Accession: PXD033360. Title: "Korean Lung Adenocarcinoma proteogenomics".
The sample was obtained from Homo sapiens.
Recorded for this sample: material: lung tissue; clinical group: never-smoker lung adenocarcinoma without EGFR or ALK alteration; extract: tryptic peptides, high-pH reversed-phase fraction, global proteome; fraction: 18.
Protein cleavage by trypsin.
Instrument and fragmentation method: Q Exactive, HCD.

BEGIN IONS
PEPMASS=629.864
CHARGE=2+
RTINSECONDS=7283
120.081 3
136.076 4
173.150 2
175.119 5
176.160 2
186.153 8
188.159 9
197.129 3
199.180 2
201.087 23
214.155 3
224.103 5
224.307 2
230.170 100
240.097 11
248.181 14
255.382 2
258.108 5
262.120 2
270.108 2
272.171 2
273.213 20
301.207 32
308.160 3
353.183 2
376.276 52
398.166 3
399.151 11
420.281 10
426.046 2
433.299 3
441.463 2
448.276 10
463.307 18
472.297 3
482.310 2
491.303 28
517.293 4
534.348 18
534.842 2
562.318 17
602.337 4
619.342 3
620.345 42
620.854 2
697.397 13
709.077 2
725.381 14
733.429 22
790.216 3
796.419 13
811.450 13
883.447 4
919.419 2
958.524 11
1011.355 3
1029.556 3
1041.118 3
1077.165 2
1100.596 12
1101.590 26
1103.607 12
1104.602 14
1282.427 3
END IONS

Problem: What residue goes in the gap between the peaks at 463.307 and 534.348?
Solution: Here the gap is 71.041, a match for alanine (A) with its residue mass of 71.037.

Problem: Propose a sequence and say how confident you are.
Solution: [TMT6plex]-AFNYASK[TMT6plex] (confident)

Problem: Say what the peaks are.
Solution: {"120.081": "immonium F", "136.076": "immonium Y", "230.170": "tag ion", "273.213": "a1", "301.207": "b1", "376.276": "y1", "420.281": "a2", "448.276": "b2", "463.307": "y2", "534.348": "y3", "562.318": "b3", "620.854": "precursor-H2O^2", "725.381": "b4", "796.419": "b5", "811.450": "y5", "883.447": "b6", "958.524": "y6"}